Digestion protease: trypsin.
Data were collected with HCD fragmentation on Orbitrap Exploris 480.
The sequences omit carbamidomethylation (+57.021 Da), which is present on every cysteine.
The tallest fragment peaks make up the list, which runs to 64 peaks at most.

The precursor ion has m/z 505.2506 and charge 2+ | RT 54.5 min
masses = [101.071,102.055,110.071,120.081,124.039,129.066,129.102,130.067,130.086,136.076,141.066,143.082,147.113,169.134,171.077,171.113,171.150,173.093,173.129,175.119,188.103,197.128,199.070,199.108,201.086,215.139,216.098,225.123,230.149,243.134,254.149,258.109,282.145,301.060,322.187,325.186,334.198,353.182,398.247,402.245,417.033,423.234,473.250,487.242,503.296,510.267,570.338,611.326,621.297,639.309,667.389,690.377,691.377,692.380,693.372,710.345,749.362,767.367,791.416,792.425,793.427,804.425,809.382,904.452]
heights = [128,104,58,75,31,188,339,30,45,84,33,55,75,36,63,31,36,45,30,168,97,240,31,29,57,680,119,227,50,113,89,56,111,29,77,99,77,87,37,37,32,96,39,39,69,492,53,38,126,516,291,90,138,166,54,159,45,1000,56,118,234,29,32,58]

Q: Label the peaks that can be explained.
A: y1 (175.119); y2 (322.187); y3 (423.234); y4 (510.267); y5 (639.309); y6 (710.345); y7 (767.367); b2 (243.134); y5-H2O (621.297); y7-H2O (749.362); b2-H2O (225.123); b3-H2O (282.145); b4-H2O (353.182); a1 (102.055); a2 (215.139); int. GA-CO (101.071); int. GA (129.066); int. LG (171.113); int. AE-CO (173.093); int. AE (201.086); int. GAE (258.109); F immonium (120.081)

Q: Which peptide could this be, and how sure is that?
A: ELGAESTFR
P(correct): 0.99
Next best: none close

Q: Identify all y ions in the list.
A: y1, y2, y3, y4, y5, y6 and y7.